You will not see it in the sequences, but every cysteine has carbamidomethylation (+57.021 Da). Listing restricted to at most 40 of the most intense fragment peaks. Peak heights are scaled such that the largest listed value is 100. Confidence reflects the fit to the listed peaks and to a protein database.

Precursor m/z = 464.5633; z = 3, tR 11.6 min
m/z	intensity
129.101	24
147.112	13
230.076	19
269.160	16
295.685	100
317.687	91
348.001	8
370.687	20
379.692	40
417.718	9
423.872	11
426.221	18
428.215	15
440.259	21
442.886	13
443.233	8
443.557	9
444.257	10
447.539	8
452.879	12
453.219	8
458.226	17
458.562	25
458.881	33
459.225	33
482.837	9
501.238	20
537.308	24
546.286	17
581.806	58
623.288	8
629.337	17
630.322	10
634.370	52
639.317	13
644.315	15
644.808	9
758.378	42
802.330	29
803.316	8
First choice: DNAEKEDSRSLK
Estimated probability: 0.90
Molecular formula: C55H94N18O24
Theoretical neutral mass: 1390.6688 Da
Precursor mass error: -0.5 ppm
Share of listed intensity explained: 35%
Observed mass: 1390.668 Da
Order not shown by the fragments: E4-K5, E6-D7, S8-L11
Interpreted peaks: [(129.101, "y1-H2O"), (147.112, "y1"), (230.076, "b2"), (295.685, "y5 2+"), (417.718, "y7 2+"), (426.221, "y11 3+"), (444.257, "internal-SRSL"), (458.226, "internal-AEKE"), (458.562, "precursor-H2O 3+"), (546.286, "y9 2+"), (581.806, "y10 2+"), (623.288, "b11 2+")]

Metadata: Recorded for this sample: run type: standard. Precursor fragmentation: HCD. Material: synthetic peptides.